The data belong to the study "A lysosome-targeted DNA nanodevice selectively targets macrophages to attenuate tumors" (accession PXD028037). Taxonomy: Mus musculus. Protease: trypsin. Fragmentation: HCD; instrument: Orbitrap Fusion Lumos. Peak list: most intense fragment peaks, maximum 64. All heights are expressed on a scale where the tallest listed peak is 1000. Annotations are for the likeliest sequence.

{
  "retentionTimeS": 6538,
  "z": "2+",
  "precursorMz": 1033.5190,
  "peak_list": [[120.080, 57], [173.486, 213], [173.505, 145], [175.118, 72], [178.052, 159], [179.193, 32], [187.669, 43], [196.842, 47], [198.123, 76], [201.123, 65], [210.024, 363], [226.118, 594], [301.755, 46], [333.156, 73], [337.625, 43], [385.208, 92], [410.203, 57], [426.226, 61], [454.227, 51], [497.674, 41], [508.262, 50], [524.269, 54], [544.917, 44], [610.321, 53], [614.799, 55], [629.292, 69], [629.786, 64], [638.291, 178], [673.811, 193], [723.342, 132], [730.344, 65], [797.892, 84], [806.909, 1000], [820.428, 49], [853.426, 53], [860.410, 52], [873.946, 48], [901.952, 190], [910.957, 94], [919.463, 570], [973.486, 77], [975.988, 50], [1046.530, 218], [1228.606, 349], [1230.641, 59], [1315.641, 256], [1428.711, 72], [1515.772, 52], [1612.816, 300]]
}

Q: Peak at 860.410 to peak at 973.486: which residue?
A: The spacing comes out at 113.076. That corresponds to leucine or isoleucine (L/I), residue mass 113.084.

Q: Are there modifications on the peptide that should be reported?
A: No reportable modification.

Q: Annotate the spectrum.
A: 806.909: y15 2+ | 226.118: int(PQ) | 919.463: y17 2+ | 1228.606: y11 | 1612.816: y15 | 1315.641: y12 | 723.342: y6 | 910.957: y17-NH3 2+ | 385.208: int(PSLS) | 797.892: y15-H2O 2+ | 973.486: y8 | 198.123: int(PQ-CO) | 333.156: int(QGF) | 175.118: y1 | 1428.711: y13 | 201.123: a2 | 410.203: int(PQPS) | 120.080: imm F | 614.799: y11 2+ | 610.321: int(PQPSLS) | 860.410: y7 | 1515.772: y14 | 454.227: b4 | 975.988: y18 2+ | 820.428: b8-H2O

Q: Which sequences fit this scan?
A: DLPQPSLSPASLHSQGFER 0.99

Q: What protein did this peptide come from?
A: Oxysterol-binding protein-related protein 8 (Osbpl8, B9EJ86), residues 58 to 76.

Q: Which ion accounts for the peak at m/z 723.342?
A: The peak at m/z 723.342 comes from y6, that is, the last 6 residues (SQGFER), charge 1+.